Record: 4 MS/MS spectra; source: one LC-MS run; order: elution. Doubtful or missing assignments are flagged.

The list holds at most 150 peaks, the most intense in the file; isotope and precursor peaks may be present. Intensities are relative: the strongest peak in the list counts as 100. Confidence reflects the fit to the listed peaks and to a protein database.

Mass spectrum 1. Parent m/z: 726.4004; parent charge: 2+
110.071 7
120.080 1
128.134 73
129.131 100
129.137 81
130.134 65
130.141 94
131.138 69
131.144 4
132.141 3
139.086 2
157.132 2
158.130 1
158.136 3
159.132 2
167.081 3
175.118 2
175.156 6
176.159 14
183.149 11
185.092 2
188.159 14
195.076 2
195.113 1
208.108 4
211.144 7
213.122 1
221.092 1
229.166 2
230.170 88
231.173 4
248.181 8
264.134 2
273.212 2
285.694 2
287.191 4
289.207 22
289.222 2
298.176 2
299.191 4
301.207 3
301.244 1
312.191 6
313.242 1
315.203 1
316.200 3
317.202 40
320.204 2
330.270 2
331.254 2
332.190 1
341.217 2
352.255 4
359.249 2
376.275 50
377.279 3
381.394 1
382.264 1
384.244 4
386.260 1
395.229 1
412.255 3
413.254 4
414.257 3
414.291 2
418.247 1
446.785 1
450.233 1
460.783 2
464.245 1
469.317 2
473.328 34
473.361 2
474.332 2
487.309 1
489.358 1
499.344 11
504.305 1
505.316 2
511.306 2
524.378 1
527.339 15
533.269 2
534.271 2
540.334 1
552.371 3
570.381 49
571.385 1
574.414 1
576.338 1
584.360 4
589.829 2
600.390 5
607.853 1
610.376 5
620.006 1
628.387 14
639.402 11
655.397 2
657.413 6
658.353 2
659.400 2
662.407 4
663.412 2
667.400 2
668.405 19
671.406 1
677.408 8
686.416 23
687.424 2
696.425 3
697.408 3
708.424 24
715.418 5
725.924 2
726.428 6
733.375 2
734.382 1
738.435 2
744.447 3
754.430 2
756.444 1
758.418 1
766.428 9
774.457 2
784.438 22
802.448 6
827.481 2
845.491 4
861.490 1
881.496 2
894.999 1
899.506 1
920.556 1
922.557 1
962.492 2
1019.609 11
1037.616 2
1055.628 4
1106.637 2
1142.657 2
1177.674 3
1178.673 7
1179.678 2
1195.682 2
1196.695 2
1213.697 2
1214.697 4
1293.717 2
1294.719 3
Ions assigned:
y1 +K[+229.1629] 376.275
y2 +P 473.328
y3 +P 570.381
b1 +[+229.1629]-S 317.202
b3 +PI 527.339
b4 +T 628.387
b5 +S 715.418
y1-NH3 359.249
y3-H2O 552.371
y4-H3PO4 639.402
y4-H3PO4^2 320.204
y6-H3PO4 827.481
y8-H3PO4 1037.616
b4-H2O 610.376
b5-H2O 697.408
b6-H3PO4 784.438
b7-H3PO4 881.496
a1 289.207
a2 386.260
a3 499.344
a4 600.390
a5 687.424
prec-H3PO4^2 677.408
int. PI-CO 183.149
int. PP 195.113
int. PI 211.144
int. PIT 312.191
whole tag 230.170
tag reporter 128.134
tag reporter 129.131
tag reporter 129.137
tag reporter 130.134
tag reporter 130.141
tag reporter 131.138
tag reporter 131.144
tag reporter 13C 132.141
whole tag 13C 231.173
y1 13C 377.279
y2 13C 474.332
y3 13C 571.385
Interpretation: [+229.1629]-SPITSS[+79.9663]PPK[+229.1629] (probable, 95%)
Calculated mass: 1450.7838 Da
Protein: Protein lin-52 homolog (LIN52, Q52LA3)
Location: 48-56

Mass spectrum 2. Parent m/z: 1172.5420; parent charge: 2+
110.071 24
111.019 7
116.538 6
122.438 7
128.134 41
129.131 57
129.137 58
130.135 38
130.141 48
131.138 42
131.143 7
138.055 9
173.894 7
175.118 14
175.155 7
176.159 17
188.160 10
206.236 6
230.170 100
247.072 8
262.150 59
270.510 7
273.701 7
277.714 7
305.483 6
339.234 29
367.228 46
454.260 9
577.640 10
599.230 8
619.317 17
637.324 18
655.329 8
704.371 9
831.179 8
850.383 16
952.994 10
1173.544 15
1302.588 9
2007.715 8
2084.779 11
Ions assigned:
y1 +R 175.118
y2 +S 262.150
y7 850.383
y11 1302.588
b1 +[+229.1629]-H 367.228
b2 +S 454.260
b4-H3PO4 637.324
a1 339.234
int. MD 247.072
imm. H 110.071
whole tag 230.170
tag reporter 128.134
tag reporter 129.131
tag reporter 129.137
tag reporter 130.135
tag reporter 130.141
tag reporter 131.138
tag reporter 131.143
Interpretation: [+229.1629]-HSS[+79.9663]NPPLESHVGWVMDSR (favoured, 65%); alternatively [+229.1629]-HSSNPPLES[+79.9663]HVGWVMDSR (outside chance, 25%)
The site of the modification is ambiguous.
Protein: La-related protein 1 (LARP1, Q6PKG0)
Location: 822-839

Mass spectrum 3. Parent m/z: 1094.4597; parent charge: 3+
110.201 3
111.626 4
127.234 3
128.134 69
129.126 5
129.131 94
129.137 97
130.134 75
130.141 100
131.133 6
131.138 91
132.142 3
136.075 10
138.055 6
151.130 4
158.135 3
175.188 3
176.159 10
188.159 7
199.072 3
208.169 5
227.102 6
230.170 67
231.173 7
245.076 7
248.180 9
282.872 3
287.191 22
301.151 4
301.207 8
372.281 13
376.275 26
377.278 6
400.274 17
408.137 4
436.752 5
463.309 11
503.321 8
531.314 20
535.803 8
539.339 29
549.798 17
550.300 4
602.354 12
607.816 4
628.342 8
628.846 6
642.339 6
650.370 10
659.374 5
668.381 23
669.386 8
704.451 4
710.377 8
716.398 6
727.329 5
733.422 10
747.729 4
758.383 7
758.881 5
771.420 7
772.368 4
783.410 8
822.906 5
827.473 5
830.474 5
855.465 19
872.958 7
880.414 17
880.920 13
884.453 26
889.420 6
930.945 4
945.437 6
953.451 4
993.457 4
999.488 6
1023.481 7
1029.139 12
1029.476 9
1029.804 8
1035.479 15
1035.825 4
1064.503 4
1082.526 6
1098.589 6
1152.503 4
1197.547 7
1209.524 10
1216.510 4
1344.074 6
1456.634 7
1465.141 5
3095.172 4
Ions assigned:
y1 +K[+229.1629] 376.275
y2 +Y 539.339
y3 +E 668.381
y4 +D 783.410
y5 +T 884.453
y6 +D 999.488
b1 +[+229.1629]-G 287.191
b2 +L 400.274
b3 +M 531.314
b4 +A 602.354
b5 +G 659.374
b6 +G 716.398
b7^2 +R 436.752
b9 +PE 1098.589
b9^2 549.798
b11^2 +GQ 642.339
y3-H2O 650.370
y7-H3PO4 1082.526
y8-H3PO4 1197.547
b7-NH3 855.465
b13-H3PO4^2 758.383
b14-H3PO4^2 822.906
b15-H3PO4^2 880.414
a2 372.281
a3 503.321
int. PE 227.102
int. ED 245.076
int. DEY 408.137
imm. Y 136.075
whole tag 230.170
tag reporter 128.134
tag reporter 129.126
tag reporter 129.131
tag reporter 129.137
tag reporter 130.134
tag reporter 130.141
tag reporter 131.133
tag reporter 131.138
tag reporter 13C 132.142
whole tag 13C 231.173
y1 13C 377.278
b9^2 13C 550.300
y3 13C 669.386
b13-H3PO4^2 13C 758.881
b15-H3PO4^2 13C 880.920
Interpretation: [+229.1629]-GLMAGGRPEGQYS[+79.9663]EDEDT[+79.9663]DTDEYK[+229.1629] (secure, 99%)
Calculated mass: 3280.3562 Da
Protein: Chaperone Ric-8A (RIC8A, Q9NPQ8)
Location: 424-447

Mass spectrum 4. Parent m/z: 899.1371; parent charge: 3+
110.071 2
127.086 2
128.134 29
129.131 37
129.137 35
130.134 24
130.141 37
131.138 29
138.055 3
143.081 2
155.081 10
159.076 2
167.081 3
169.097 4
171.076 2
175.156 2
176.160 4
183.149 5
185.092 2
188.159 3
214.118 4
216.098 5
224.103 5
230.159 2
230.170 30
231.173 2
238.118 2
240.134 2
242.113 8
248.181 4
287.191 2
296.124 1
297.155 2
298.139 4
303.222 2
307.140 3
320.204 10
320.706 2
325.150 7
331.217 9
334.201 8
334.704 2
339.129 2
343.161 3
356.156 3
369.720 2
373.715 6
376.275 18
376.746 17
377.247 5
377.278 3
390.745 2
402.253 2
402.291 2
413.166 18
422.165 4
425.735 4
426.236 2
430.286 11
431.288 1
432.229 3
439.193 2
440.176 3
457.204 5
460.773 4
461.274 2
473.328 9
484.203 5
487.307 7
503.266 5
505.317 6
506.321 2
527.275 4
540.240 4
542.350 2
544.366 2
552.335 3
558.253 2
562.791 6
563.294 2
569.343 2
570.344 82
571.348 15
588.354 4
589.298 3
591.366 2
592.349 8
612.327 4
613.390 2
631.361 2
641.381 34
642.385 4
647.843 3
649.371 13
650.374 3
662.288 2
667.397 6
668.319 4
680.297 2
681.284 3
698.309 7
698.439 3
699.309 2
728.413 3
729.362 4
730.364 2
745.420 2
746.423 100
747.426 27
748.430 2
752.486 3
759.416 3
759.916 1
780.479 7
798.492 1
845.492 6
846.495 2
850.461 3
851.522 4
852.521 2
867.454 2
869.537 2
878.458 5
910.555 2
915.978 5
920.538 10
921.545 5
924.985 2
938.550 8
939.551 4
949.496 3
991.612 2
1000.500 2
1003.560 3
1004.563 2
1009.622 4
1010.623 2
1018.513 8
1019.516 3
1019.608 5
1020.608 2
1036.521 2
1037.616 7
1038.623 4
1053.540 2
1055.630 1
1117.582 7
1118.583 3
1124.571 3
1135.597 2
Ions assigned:
y1 +K[+229.1629] 376.275
y2 +E 505.317
y3 +S 592.349
y4 +G 649.371
y5 +P 746.423
y5^2 373.715
y6 +V 845.492
y8 +GT 1003.560
b1 +[+229.1629]-T 331.217
b2 +V 430.286
b3 +G 487.307
b4 +T[+79.9663] 668.319
b6 +PI 878.458
b7 +A 949.496
b8 +S 1036.521
b9 +V 1135.597
y4-H2O 631.361
y5-H2O 728.413
b4-H3PO4 570.344
b5-H3PO4 667.397
b6-H3PO4 780.479
b7-H3PO4 851.522
b8-H3PO4 938.550
b8-H2O 1018.513
b9-H3PO4 1037.616
b9-H2O 1117.582
a1 303.222
a2 402.291
a6 850.461
int. PG-CO 127.086
int. PG 155.081
int. AS 159.076
int. TN 216.098
int. PGS-H2O 224.103
int. PGS 242.113
int. PGST 343.161
int. PGSTN 457.204
int. PGSTNT 558.253
whole tag 230.170
tag reporter 128.134
tag reporter 129.131
tag reporter 129.137
tag reporter 130.134
tag reporter 130.141
tag reporter 131.138
whole tag 13C 231.173
y1 13C 377.278
b2 13C 431.288
y2 13C 506.321
b4-H3PO4 13C 571.348
y4 13C 650.374
y5 13C 747.426
y5 13C2 748.430
y6 13C 846.495
b7-H3PO4 13C 852.521
b8-H3PO4 13C 939.551
y8 13C 1004.563
b8-H2O 13C 1019.516
b9-H3PO4 13C 1038.623
b9-H2O 13C 1118.583
Interpretation: [+229.1629]-TVGT[+79.9663]PIASVPGSTNTGTVPGSEK[+229.1629] (secure, 99%)
Calculated mass: 2694.3883 Da
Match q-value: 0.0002
Protein: 26S proteasome non-ATPase regulatory subunit 1 (PSMD1, Q99460)
Location: 270-292

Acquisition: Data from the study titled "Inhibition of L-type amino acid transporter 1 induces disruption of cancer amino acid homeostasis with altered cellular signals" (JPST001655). Species: Homo sapiens. Experimental condition: material: biliary tract cancer cells; strain: KKU-100; time: 30 min; extract: Fe(III)-IMAC phosphopeptide enrichment. Peptides were produced with trypsin as the protease. Measured on Q Exactive.